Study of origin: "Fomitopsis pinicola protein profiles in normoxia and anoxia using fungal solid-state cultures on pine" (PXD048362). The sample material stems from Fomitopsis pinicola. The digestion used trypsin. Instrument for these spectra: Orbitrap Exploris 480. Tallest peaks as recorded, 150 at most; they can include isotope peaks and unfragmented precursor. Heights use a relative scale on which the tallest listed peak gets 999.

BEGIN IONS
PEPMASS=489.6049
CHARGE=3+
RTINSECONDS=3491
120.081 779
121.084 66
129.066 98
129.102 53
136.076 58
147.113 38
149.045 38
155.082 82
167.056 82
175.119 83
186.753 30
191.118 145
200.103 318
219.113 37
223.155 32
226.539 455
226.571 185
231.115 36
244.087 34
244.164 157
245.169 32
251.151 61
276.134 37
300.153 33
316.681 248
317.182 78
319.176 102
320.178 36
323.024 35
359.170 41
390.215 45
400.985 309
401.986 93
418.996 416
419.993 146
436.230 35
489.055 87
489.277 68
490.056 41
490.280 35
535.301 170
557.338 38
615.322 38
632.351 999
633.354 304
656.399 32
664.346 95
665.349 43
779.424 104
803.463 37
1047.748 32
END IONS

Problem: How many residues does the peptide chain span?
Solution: Peptide length = 14 residues.

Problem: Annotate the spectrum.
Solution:
m/z 147.113: y1
m/z 244.164: y2
m/z 557.338: y5
m/z 656.399: y6
m/z 803.463: y7
m/z 251.151: b2
m/z 436.230: b5
m/z 535.301: b6
m/z 664.346: b7
m/z 129.102: y1-18
m/z 223.155: a2
m/z 300.153: int VEA
m/z 120.081: imm(F)
m/z 121.084: imm(F) M+1
m/z 245.169: y2 M+1
m/z 665.349: b7 M+1

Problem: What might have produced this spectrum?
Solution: HLAGGVEFVEAIPK - 0.99